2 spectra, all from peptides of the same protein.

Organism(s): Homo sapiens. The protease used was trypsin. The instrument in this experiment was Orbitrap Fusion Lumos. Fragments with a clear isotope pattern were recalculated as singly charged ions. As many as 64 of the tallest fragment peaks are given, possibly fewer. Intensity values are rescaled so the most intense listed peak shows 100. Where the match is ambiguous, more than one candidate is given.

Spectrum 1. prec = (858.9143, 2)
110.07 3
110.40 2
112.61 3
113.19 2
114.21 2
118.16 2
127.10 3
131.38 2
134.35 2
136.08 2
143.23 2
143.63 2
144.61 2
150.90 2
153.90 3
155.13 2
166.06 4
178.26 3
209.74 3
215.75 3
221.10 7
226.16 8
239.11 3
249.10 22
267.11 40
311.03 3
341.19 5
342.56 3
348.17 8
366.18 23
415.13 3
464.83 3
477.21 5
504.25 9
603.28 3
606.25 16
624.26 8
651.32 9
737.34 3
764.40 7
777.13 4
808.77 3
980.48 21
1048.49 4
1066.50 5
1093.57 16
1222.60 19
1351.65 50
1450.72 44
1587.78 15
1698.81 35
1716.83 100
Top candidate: EHVEEISELFYDAK[+8.0142]
Match confidence: confident, 99%
Assigned peaks: 1716.83 [precursor], 1351.65 [y11], 1450.72 [y12], 267.11 [b2], 366.18 [b3], 249.10 [b2-H2O], 980.48 [y8], 1222.60 [y10], 606.25 [b5-H2O], 1093.57 [y9], 1587.78 [y13], 651.32 [y5], 504.25 [y4], 226.16 [y2], 348.17 [b3-H2O], 624.26 [b5], 764.40 [y6], 341.19 [y3], 477.21 [b8²⁺], 1066.50 [b9], 1048.49 [b9-H2O], 239.11 [a2], 737.34 [b6], 110.07 [imm. H], 136.08 [imm. Y], 155.13 [y1]

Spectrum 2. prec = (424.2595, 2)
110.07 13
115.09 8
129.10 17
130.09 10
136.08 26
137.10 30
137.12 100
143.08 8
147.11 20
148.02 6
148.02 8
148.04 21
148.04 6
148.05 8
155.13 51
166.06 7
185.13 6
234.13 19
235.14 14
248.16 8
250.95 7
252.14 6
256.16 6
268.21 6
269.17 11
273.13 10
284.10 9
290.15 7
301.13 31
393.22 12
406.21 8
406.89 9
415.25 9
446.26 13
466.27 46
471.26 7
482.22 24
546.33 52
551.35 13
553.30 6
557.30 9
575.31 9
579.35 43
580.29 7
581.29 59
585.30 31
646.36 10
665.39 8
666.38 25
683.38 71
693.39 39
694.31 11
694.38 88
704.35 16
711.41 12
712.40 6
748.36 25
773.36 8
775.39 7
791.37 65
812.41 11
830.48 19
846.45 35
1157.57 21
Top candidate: LR[+10.0083]GEINK[+8.0142]
Match confidence: fairly confident, 95%
Assigned peaks: 137.12 [y1-H2O], 155.13 [y1], 466.27 [b4], 579.35 [b5], 693.39 [b6], 551.35 [a5], 269.17 [y2], 665.39 [a6], 252.14 [y2-NH3]

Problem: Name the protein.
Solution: RuvB-like 1 (RUVBL1, Q9Y265).

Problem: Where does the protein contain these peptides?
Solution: LRGEINK (275-281), EHVEEISELFYDAK (428-441).

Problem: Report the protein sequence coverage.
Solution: A total of 21 of 456 residues (5%).